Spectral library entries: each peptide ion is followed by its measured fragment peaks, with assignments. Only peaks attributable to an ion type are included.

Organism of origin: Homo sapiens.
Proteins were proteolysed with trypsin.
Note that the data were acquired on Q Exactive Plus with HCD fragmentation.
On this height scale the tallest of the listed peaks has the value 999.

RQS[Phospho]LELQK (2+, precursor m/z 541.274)
129.102	999	y1-H2O+
130.086	213	y1-NH3+
147.113	251	y1+
257.160	78	y2-H2O+
258.144	244	y2-NH3+
275.170	58	y2+
285.167	91	b2+
354.185	79	b3-H3PO4+
388.255	56	y3+
467.272	127	b4-H3PO4+
492.284	689	precursor-H3PO4++
596.314	371	b5-H3PO4+
694.292	211	b5+
709.401	315	b6-H3PO4+
779.374	39	y6-H2O+
807.376	79	b6+
837.458	237	b7-H3PO4+
935.430	38	b7+
Estimated probability: 0.99